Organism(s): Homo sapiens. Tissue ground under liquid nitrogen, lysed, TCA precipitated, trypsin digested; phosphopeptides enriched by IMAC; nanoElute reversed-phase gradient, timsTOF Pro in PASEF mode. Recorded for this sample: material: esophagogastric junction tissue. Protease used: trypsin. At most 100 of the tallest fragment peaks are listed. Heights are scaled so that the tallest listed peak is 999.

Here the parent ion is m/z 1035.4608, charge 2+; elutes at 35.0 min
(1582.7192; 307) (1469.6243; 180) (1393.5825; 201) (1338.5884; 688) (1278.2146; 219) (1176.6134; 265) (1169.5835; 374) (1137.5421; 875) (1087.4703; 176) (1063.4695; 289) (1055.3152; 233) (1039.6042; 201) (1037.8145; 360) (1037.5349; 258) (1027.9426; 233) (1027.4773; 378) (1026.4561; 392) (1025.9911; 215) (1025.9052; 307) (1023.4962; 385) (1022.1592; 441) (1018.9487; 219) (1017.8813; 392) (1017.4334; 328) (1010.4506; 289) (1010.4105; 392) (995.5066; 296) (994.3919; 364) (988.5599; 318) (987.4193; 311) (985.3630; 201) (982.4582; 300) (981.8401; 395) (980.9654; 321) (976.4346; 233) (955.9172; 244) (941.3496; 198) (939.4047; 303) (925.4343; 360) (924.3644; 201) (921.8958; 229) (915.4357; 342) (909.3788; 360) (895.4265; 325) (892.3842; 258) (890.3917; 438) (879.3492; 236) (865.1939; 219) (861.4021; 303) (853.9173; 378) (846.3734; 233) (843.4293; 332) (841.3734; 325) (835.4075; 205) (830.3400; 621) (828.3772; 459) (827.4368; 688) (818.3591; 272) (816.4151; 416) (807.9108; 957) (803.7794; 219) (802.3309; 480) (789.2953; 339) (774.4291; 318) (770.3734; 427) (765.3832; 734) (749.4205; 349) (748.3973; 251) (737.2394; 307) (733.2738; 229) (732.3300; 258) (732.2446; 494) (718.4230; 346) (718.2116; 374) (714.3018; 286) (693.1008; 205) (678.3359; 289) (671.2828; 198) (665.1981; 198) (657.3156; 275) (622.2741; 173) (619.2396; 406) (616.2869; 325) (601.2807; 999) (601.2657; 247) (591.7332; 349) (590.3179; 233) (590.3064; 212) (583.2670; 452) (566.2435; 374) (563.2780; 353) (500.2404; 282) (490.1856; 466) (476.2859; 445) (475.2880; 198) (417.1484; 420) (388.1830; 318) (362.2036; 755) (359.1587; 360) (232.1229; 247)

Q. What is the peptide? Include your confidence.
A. TQEELMNSNQMSSDLSQK 0.99

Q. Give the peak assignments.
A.
mz,ion
359.1587,b3+
362.2036,y3+
475.2880,y4+
500.2404,int. QEEL
583.2670,b5-H2O+
590.3179,y5+
601.2807,b5+
714.3018,b6-H2O+
732.3300,b6+
828.3772,b7-H2O+
846.3734,b7+
895.4265,y8+
976.4346,y17-NH3++
1023.4962,y9+
1026.4561,prec-H2O++
1137.5421,y10+
1338.5884,y12+
1393.5825,b12+
1469.6243,y13+
1582.7192,y14+

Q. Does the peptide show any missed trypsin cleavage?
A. No.

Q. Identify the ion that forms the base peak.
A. m/z 601.2807 corresponds to b5+, i.e. the first 5 residues (TQEEL), charge 1+.

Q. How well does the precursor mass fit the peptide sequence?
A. The calculated m/z equals 1035.4593; accordingly, the error equals +1.4 ppm.

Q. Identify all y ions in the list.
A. y3, y4, y5, y8, y9, y10, y12, y13 and y14.